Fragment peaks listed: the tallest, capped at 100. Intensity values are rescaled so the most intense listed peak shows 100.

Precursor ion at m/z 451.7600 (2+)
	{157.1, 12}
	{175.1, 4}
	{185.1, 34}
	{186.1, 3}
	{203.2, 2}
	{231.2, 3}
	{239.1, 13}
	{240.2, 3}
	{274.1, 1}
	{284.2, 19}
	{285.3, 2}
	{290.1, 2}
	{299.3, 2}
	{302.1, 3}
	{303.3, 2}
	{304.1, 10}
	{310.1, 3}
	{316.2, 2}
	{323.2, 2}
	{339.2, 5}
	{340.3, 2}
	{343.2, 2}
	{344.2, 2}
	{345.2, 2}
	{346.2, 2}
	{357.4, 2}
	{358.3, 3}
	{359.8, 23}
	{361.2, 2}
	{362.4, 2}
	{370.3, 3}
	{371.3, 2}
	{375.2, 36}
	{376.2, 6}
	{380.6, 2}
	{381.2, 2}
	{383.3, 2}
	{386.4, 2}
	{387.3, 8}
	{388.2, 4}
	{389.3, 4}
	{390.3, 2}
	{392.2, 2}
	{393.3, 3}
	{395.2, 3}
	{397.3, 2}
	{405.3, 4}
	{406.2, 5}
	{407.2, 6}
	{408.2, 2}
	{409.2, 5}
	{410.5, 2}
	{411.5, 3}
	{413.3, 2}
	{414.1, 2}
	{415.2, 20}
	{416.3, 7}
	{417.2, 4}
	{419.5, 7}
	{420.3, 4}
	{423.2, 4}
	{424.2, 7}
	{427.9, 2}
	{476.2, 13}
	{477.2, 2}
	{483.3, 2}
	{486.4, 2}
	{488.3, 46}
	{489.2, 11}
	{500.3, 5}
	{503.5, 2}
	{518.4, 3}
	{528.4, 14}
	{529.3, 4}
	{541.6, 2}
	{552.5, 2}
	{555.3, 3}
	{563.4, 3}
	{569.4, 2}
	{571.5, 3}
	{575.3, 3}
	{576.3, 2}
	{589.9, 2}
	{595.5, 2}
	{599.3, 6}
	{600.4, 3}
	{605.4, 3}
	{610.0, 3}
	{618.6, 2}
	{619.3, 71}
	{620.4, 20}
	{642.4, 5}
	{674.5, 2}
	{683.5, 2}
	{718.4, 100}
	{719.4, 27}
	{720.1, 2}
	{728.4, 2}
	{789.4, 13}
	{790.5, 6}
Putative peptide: IAVMLAER
Reliability: very high
PTMs: none; Mass error: -0.1 ppm; Explained intensity: 68%; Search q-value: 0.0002; Source protein: Prohibitin (TCDM_03718, V5DJR3); Taxon: Trypanosoma cruzi; Residues the ladder does not order: none
Assigned peaks: 157.1 a2 or y1-H2O; 175.1 y1; 185.1 b2; 284.2 b3; 304.1 y2; 359.8 y6²⁺; 375.2 y3; 376.2 y3+i; 415.2 b4; 416.3 b4+i; 488.3 y4; 489.2 y4+i; 528.4 b5; 529.3 b5+i; 599.3 b6; 600.4 b6+i; 619.3 y5; 620.4 y5+i; 718.4 y6; 719.4 y6+i; 728.4 b7; 789.4 y7; 790.5 y7+i

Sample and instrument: The sample was prepared from Trypanosoma cruzi Dm28c. The protease here was trypsin. Instrument for these spectra: LTQ Orbitrap XL ETD. Fragment masses are of low resolution, good to about 0.5 m/z.